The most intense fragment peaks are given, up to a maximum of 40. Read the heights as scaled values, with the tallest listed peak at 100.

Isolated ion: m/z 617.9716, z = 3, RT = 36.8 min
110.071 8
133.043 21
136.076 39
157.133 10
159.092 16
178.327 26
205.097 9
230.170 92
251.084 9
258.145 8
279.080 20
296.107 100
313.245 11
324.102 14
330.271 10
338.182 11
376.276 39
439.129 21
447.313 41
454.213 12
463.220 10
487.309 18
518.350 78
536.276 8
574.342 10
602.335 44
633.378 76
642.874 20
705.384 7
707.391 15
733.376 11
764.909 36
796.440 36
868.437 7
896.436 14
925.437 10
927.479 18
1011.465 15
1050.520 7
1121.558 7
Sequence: C(+57.02)YDEK(+229.16)MYDAAK(+229.16)
P(correct): 99%
Other possibilities: n/a
Mods: carbamidomethylation on C1, a TMT 6/10/11-plex tag on K5 and a TMT 6/10/11-plex tag on K11; Chemical formula: C75[13C]8H128N16[15N]2O25S2; Precursor error: -1.0 ppm; Cleavages seen: 9 of 10; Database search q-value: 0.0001; Protein match: Clathrin heavy chain 1 (CLTC, Q00610); Residues the ladder does not order: C1-Y2
Matched peaks: 133.043 a1, 136.076 imm. Y, 230.170 whole tag, 296.107 a2, 324.102 b2, 376.276 y1, 439.129 b3, 447.313 y2, 454.213 b5-H2O^2, 463.220 b5^2, 487.309 int. EK(+229.16), 518.350 y3, 602.335 int. DEK(+229.16), 633.378 y4, 642.874 y7^2, 707.391 y8^2, 733.376 int. DEK(+229.16)M, 764.909 y9^2, 796.440 y5, 925.437 b5, 927.479 y6

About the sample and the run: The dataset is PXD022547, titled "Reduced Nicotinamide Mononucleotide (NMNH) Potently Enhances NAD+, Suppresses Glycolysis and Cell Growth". The biological material was derived from Homo sapiens. Experimental condition: material: cultured cells. Enzyme: trypsin. Measured on Orbitrap Fusion Lumos (HCD).